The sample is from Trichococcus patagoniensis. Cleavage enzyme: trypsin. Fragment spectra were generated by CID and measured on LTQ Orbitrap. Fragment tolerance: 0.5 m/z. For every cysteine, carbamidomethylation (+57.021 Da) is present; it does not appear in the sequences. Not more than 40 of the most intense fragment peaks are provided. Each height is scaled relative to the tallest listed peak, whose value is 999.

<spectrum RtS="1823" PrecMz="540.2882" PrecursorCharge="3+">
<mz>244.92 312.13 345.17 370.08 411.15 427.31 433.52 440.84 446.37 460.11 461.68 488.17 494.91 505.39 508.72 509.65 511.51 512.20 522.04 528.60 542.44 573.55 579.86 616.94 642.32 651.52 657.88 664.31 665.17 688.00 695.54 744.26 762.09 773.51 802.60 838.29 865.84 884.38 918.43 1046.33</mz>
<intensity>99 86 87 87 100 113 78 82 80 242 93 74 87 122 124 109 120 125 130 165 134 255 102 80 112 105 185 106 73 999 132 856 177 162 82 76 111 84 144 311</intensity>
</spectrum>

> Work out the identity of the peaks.
b2 or b4^2 244.92; y3 345.17; y4 460.11; b4 488.17; y5 573.55; b12-H2O^2 664.31; y12^2 688.00; y13^2 744.26; y7 773.51; b9 1046.33

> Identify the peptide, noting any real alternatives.
MLNEEKTSLLDAVR (0.99)

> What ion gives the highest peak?
The ion y12^2 gives the peak at m/z 688.00; it corresponds to the last 12 residues (NEEKTSLLDAVR), charge 2+.

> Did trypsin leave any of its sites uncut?
The enzyme failed to cut after K6, giving a count of 1.

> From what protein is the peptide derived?
Fe-S cluster assembly protein SufD (C8U37_1127, A0A2T5IIV9), residues 1 to 14.